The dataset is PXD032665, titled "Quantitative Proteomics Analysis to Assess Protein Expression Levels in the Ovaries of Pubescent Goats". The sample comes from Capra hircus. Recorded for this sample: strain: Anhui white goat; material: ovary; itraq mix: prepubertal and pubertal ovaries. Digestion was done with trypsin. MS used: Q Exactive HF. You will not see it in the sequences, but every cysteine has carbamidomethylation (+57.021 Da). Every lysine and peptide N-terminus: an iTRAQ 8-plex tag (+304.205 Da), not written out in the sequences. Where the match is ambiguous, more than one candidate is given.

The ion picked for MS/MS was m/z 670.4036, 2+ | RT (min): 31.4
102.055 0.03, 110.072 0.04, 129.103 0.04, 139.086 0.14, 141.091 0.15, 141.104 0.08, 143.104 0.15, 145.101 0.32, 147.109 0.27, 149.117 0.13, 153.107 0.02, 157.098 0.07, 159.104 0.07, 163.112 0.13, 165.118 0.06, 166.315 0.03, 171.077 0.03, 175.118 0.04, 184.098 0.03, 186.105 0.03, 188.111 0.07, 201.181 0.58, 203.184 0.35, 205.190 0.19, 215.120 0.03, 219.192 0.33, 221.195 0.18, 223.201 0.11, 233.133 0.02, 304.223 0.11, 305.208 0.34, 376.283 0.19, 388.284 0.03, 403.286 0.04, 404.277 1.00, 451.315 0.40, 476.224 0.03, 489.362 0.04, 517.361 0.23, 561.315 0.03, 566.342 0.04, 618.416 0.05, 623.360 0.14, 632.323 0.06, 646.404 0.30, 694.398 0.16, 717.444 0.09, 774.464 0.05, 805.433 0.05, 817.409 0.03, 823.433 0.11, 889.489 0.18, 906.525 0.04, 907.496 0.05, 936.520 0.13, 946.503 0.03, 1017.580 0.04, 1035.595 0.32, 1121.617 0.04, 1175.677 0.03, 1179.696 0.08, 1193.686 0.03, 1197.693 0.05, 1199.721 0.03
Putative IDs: {"VLEAGDK": "99%"}
Modified residues: only the fixed ones
Elemental formula: C45[13C]14H102N14[15N]2O18
Calculated monoisotopic mass: 1338.7968 Da
Precursor error: -3.1 ppm
Cleavages seen: 6 of 6
Measured neutral mass: 1338.793 Da
Peak labels:
102.055 0.03 immonium E, 110.072 0.04 ?, 129.103 0.04 ?, 139.086 0.14 ?, 141.091 0.15 ?, 141.104 0.08 ?, 143.104 0.15 ?, 145.101 0.32 ?, 147.109 0.27 ?, 149.117 0.13 ?, 153.107 0.02 ?, 157.098 0.07 ?, 159.104 0.07 ?, 163.112 0.13 ?, 165.118 0.06 ?, 166.315 0.03 ?, 171.077 0.03 ?, 175.118 0.04 ?, 184.098 0.03 ?, 186.105 0.03 ?, 188.111 0.07 ?, 201.181 0.58 ?, 203.184 0.35 ?, 205.190 0.19 ?, 215.120 0.03 ?, 219.192 0.33 ?, 221.195 0.18 ?, 223.201 0.11 ?, 233.133 0.02 ?, 304.223 0.11 ?, 305.208 0.34 tag ion, 376.283 0.19 a1, 388.284 0.03 ?, 403.286 0.04 ?, 404.277 1.00 b1, 451.315 0.40 y1, 476.224 0.03 ?, 489.362 0.04 a2, 517.361 0.23 b2, 561.315 0.03 ?, 566.342 0.04 y2, 618.416 0.05 a3, 623.360 0.14 y3, 632.323 0.06 ?, 646.404 0.30 b3, 694.398 0.16 y4, 717.444 0.09 b4, 774.464 0.05 b5, 805.433 0.05 y5-H2O, 817.409 0.03 ?, 823.433 0.11 y5, 889.489 0.18 b6, 906.525 0.04 ?, 907.496 0.05 ?, 936.520 0.13 y6, 946.503 0.03 ?, 1017.580 0.04 ?, 1035.595 0.32 ?, 1121.617 0.04 ?, 1175.677 0.03 ?, 1179.696 0.08 ?, 1193.686 0.03 ?, 1197.693 0.05 ?, 1199.721 0.03 ?